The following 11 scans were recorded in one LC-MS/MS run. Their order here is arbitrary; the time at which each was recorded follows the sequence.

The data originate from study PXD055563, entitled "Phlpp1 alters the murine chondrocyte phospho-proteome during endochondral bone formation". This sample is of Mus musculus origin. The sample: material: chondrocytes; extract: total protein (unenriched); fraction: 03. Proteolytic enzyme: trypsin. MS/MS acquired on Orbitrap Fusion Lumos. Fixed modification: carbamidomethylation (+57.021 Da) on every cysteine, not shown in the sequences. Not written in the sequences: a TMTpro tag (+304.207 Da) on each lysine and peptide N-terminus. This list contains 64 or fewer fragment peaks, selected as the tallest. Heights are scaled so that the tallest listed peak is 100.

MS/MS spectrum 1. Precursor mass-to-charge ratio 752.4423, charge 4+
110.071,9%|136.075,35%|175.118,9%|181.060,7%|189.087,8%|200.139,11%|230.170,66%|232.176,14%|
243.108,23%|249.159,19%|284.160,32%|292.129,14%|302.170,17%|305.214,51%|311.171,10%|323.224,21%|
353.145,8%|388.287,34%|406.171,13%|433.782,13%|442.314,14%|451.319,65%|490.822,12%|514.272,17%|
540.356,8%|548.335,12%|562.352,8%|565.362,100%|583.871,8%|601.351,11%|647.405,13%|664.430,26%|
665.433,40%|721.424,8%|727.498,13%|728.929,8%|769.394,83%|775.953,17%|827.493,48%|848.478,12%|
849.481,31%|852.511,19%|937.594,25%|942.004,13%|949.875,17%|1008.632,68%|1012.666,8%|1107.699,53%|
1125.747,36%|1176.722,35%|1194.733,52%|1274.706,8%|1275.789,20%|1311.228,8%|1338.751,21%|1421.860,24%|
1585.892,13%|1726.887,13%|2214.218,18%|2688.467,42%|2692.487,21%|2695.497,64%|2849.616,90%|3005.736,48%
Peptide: KEAAVSVQEESDLEKK [0.99]
Explained peaks: 305.21 -> tag ion, 433.78 -> b2++, 442.31 -> y2++, 451.32 -> y1, 647.41 -> b7++, 728.93 -> y7++, 775.95 -> b9++, 848.48 -> y9-H2O++, 937.59 -> b3, 1008.63 -> b4, 1012.67 -> y3, 1107.70 -> b5, 1125.75 -> y4, 1176.72 -> b6-H2O, 1194.73 -> b6, 1275.79 -> b7-H2O, 1421.86 -> b8, 1585.89 -> y8
RT (min): 65.8

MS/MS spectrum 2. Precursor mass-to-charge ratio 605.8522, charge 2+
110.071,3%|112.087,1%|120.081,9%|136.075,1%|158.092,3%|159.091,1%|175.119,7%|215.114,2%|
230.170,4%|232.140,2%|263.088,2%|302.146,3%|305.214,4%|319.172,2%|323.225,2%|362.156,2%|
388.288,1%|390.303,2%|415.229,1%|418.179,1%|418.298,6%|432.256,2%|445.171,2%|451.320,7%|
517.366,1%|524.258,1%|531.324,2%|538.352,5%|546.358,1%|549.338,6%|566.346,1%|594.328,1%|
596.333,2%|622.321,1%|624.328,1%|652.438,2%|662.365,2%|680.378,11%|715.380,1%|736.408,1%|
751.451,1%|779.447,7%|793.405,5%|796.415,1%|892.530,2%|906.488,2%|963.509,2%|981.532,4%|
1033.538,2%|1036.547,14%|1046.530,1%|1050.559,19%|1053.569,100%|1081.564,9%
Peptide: LMMVLSGR [0.99]
Explained peaks: 112.09 -> Imm-R-NH3, 158.09 -> y1-NH3, 175.12 -> y1, 215.11 -> y2-NH3, 232.14 -> y2, 302.15 -> y3-NH3, 305.21 -> tag ion, 319.17 -> y3, 362.16 -> int MMV, 390.30 -> a1, 415.23 -> y4-NH3, 418.30 -> b1, 432.26 -> y4, 531.32 -> y5, 549.34 -> b2, 662.37 -> y6, 680.38 -> b3, 751.45 -> a4, 779.45 -> b4, 793.41 -> y7, 892.53 -> b5
RT (min): 99.3

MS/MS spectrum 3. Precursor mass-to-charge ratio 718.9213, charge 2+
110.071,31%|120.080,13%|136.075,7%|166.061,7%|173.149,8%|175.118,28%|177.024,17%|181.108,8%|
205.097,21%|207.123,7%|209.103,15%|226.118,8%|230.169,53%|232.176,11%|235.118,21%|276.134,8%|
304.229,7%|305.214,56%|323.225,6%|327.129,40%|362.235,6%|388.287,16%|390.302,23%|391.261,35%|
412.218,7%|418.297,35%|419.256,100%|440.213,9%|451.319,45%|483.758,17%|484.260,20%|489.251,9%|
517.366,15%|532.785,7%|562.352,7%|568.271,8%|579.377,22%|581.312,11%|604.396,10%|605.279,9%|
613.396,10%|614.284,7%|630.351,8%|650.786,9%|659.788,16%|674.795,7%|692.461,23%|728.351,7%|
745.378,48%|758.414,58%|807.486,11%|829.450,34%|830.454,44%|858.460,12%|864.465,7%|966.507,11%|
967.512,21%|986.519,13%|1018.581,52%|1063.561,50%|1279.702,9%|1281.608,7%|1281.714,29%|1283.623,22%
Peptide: NPNDLQK [0.99]
Explained peaks: 305.21 -> tag ion, 327.13 -> int PND, 391.26 -> a1, 419.26 -> b1, 440.21 -> int PNDL, 451.32 -> y1, 562.35 -> y2-NH3, 568.27 -> int PNDLQ, 579.38 -> y2, 630.35 -> b3, 692.46 -> y3, 728.35 -> b4-NH3, 745.38 -> b4, 807.49 -> y4, 858.46 -> b5, 986.52 -> b6, 1018.58 -> y6
RT (min): 49.8

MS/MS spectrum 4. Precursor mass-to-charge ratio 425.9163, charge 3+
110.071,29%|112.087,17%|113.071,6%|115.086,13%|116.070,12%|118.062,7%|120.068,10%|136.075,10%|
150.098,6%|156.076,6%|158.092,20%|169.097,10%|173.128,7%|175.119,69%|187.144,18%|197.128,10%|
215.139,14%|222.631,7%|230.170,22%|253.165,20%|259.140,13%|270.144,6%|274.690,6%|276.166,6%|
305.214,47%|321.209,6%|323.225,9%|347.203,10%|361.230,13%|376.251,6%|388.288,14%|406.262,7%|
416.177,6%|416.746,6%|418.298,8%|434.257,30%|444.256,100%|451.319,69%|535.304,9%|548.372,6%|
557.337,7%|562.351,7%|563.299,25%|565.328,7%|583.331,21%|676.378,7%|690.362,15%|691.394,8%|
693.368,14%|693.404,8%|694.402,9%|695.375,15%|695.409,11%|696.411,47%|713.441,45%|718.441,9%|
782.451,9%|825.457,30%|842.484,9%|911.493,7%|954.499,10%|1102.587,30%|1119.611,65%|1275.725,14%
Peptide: EEIRPATR [0.99]
Explained peaks: 112.09 -> Imm-R-NH3, 158.09 -> y1-NH3, 169.10 -> int PA, 175.12 -> y1, 222.63 -> y4++, 259.14 -> y2-NH3, 270.14 -> int PAT, 276.17 -> y2, 305.21 -> tag ion, 347.20 -> y3, 406.26 -> a1, 416.75 -> b4++, 434.26 -> b1, 444.26 -> y4, 535.30 -> a2, 563.30 -> b2, 583.33 -> y5-NH3, 676.38 -> b3, 696.41 -> y6-NH3, 713.44 -> y6, 825.46 -> y7-NH3, 842.48 -> y7, 1275.73 -> precursor
RT (min): 30.7

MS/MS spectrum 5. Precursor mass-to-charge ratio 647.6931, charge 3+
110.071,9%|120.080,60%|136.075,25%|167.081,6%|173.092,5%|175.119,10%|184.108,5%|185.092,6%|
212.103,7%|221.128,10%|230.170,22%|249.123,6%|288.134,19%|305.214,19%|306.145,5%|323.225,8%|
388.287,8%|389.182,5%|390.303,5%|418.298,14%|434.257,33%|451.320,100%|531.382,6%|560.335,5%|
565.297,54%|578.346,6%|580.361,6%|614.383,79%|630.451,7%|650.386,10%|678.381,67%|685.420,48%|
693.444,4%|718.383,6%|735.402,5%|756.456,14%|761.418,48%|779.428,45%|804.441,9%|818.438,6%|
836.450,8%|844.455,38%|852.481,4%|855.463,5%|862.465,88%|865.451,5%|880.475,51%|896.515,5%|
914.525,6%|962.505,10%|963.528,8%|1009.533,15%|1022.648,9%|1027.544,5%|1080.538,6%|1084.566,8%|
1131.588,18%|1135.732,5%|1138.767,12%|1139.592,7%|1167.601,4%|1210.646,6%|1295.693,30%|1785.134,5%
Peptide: EMLTTFGTAAYK [0.99]
Explained peaks: 120.08 -> Imm-F, 136.08 -> Imm-Y, 173.09 -> int TA, 221.13 -> int TF-CO, 249.12 -> int TF, 288.13 -> int TFG-H2O, 305.21 -> tag ion, 306.15 -> int TFG, 434.26 -> b1, 451.32 -> y1, 565.30 -> b2, 614.38 -> y2, 650.39 -> a3, 678.38 -> b3, 685.42 -> y3, 756.46 -> y4, 761.42 -> b4-H2O, 779.43 -> b4, 852.48 -> a5, 862.47 -> b5-H2O, 880.48 -> b5, 896.52 -> y6-H2O, 914.53 -> y6, 1009.53 -> b6-H2O, 1027.54 -> b6, 1084.57 -> b7, 1167.60 -> b8-H2O
RT (min): 94.0

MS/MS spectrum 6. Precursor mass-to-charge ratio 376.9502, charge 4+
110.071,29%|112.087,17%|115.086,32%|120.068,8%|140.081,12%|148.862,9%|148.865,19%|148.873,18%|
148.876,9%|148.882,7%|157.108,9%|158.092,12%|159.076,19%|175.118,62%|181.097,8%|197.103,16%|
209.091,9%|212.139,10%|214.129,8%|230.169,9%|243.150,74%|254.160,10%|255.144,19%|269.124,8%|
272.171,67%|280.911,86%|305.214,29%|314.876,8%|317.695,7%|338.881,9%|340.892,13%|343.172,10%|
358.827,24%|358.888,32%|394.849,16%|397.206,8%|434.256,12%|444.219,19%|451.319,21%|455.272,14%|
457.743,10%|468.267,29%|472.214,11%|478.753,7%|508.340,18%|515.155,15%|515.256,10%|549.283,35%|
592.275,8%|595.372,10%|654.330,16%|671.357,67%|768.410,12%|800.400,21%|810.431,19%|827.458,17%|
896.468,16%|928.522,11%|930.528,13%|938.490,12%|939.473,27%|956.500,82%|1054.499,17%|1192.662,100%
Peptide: EDERGEGRPR [0.99]
Explained peaks: 112.09 -> Imm-R-NH3, 157.11 -> y1-H2O, 158.09 -> y1-NH3, 175.12 -> y1, 214.13 -> int RG, 243.15 -> y4++, 254.16 -> y2-H2O, 255.14 -> y2-NH3, 272.17 -> y2, 305.21 -> tag ion, 343.17 -> int ERG, 434.26 -> b1, 468.27 -> y4-NH3, 472.21 -> int ERGE, 478.75 -> y8++, 549.28 -> b2, 654.33 -> y6-NH3, 671.36 -> y6, 810.43 -> y7-NH3, 827.46 -> y7, 938.49 -> y8-H2O, 939.47 -> y8-NH3, 956.50 -> y8, 1054.50 -> y9-NH3
RT (min): 13.8

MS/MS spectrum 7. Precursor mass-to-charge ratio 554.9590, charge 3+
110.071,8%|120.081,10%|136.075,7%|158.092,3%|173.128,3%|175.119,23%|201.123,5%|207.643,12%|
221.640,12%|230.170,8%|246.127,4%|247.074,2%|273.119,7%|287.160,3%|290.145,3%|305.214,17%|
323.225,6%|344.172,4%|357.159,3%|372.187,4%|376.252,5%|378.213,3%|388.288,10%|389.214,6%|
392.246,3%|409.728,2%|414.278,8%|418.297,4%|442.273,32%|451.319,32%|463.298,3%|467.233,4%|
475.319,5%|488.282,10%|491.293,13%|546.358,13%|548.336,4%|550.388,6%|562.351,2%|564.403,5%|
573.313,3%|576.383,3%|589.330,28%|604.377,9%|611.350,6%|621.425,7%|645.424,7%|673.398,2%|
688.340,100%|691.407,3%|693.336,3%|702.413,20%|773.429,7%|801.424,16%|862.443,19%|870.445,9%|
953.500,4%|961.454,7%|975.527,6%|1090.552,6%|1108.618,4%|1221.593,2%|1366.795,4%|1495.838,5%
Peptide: HMDLCLTVVDR [0.99]
Explained peaks: 110.07 -> Imm-H, 158.09 -> y1-NH3, 173.13 -> int TV-CO, 175.12 -> y1, 201.12 -> int TV, 221.64 -> b1++, 247.07 -> int MD, 273.12 -> y2-NH3, 287.16 -> b2++, 290.15 -> y2, 305.21 -> tag ion, 372.19 -> y3-NH3, 389.21 -> y3, 414.28 -> a1, 442.27 -> b1, 488.28 -> y4, 573.31 -> b2, 589.33 -> y5, 688.34 -> b3, 702.41 -> y6, 773.43 -> a4, 801.42 -> b4, 862.44 -> y7, 961.45 -> b5, 975.53 -> y8, 1090.55 -> y9, 1221.59 -> y10
RT (min): 78.5

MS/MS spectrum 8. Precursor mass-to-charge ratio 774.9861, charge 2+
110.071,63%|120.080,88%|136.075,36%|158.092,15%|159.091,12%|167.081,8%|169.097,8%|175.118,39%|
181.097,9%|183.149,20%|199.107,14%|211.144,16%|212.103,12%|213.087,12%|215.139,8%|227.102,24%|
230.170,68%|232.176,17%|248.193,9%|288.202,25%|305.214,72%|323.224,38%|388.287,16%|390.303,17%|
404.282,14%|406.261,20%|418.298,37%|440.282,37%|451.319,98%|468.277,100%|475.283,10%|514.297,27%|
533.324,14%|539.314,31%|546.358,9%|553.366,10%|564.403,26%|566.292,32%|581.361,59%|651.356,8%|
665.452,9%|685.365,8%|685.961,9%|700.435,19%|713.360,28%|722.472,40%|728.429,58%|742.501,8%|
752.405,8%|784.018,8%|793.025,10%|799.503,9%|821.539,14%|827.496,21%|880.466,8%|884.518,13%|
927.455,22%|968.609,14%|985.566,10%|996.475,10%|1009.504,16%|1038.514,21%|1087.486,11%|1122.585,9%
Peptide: YIFVGTLK [0.99]
Explained peaks: 120.08 -> Imm-F, 136.08 -> Imm-Y, 215.14 -> int TL, 305.21 -> tag ion, 440.28 -> a1, 451.32 -> y1, 468.28 -> b1, 553.37 -> a2, 564.40 -> y2, 581.36 -> b2, 665.45 -> y3, 700.44 -> a3, 722.47 -> y4, 728.43 -> b3, 799.50 -> a4, 821.54 -> y5, 827.50 -> b4, 884.52 -> b5, 968.61 -> y6, 985.57 -> b6
Looks chimeric with: TCFVDCLIEQTHPEIR, charge 3, m/z 774.72; its peaks: 175.12 -> y1, 288.20 -> y2, 514.30 -> y4, 566.29 -> b2, 651.36 -> y5, 713.36 -> b3, 752.41 -> y6, 880.47 -> y7, 927.46 -> b5, 1009.50 -> y8, 1087.49 -> b6, 1122.59 -> y9
RT (min): 102.4

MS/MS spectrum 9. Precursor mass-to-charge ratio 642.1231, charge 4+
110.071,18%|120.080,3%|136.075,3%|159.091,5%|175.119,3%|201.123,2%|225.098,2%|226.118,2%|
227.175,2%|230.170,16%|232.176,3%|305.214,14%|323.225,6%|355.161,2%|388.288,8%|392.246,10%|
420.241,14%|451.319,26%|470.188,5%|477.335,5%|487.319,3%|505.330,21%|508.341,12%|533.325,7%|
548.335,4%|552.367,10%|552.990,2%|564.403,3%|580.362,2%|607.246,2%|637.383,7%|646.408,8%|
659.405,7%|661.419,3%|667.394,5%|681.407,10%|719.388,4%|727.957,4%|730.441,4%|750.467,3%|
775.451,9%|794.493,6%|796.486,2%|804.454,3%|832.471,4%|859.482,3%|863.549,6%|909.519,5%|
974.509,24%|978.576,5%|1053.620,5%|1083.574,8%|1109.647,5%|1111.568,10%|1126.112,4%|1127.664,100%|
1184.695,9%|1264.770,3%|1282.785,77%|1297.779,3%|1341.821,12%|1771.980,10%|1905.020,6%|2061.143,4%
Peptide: SLPGAEDHIKDLETK [0.99]
Explained peaks: 110.07 -> Imm-H, 226.12 -> int PGA, 305.21 -> tag ion, 355.16 -> int PGAE, 392.25 -> b1, 451.32 -> y1, 470.19 -> int PGAED, 477.34 -> a2, 487.32 -> b2-H2O, 505.33 -> b2, 552.37 -> y2, 552.99 -> b10+++, 607.25 -> int PGAEDH, 659.41 -> b4, 661.42 -> int IKD, 681.41 -> y3, 727.96 -> y7++, 730.44 -> b5, 794.49 -> y4, 796.49 -> y8++, 859.48 -> b6, 909.52 -> y5, 974.51 -> b7, 1083.57 -> a8, 1111.57 -> b8, 1341.82 -> y6, 1771.98 -> b11, 2061.14 -> y13
RT (min): 73.6

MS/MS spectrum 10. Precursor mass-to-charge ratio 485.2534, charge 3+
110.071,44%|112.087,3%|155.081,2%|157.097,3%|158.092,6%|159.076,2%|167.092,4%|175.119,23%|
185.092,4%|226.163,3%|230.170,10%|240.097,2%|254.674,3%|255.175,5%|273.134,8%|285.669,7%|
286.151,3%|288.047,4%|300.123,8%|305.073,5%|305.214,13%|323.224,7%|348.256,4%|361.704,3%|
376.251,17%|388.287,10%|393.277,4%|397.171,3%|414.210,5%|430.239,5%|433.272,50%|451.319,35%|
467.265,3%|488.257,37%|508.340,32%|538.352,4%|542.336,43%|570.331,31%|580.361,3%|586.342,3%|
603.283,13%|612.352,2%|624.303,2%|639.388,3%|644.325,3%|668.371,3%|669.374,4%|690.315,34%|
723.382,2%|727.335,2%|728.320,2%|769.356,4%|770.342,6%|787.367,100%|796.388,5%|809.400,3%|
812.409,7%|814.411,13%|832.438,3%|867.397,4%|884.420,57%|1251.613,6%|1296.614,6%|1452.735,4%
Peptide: AGHPPSDGQQR [0.99]
Explained peaks: 110.07 -> Imm-H, 112.09 -> Imm-R-NH3, 157.10 -> int PS-CO, 158.09 -> y1-NH3, 175.12 -> y1, 185.09 -> int PS, 285.67 -> b3++, 286.15 -> y2-NH3, 305.21 -> tag ion, 348.26 -> a1, 376.25 -> b1, 397.17 -> int PPSD, 414.21 -> y3-NH3, 433.27 -> b2, 488.26 -> y4, 542.34 -> a3, 570.33 -> b3, 603.28 -> y5, 690.32 -> y6, 769.36 -> y7-H2O, 770.34 -> y7-NH3, 787.37 -> y7, 867.40 -> y8-NH3, 884.42 -> y8
RT (min): 17.0

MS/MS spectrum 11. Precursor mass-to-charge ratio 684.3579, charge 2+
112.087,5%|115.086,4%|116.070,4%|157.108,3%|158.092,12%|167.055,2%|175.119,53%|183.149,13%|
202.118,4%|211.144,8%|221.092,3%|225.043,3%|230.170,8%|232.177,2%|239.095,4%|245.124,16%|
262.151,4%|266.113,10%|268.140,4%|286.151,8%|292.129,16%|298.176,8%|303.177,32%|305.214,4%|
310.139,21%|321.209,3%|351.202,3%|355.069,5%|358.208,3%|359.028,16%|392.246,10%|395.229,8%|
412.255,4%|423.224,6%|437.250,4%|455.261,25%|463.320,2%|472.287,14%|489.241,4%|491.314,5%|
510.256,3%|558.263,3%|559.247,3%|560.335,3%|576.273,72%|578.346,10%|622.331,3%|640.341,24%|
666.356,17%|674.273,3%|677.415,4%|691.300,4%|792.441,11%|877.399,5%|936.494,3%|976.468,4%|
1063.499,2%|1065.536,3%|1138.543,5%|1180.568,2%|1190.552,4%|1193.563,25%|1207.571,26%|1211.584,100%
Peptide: SVSVDSGEQR [0.99]
Explained peaks: 112.09 -> Imm-R-NH3, 157.11 -> y1-H2O, 158.09 -> y1-NH3, 175.12 -> y1, 286.15 -> y2-NH3, 303.18 -> y2, 305.21 -> tag ion, 392.25 -> b1, 463.32 -> a2, 489.24 -> y4, 491.31 -> b2, 558.26 -> y5-H2O, 559.25 -> y5-NH3, 560.34 -> b3-H2O, 576.27 -> y5, 578.35 -> b3, 674.27 -> y6-NH3, 677.42 -> b4, 691.30 -> y6, 792.44 -> b5, 877.40 -> y8, 936.49 -> b7, 976.47 -> y9, 1065.54 -> b8
RT (min): 36.0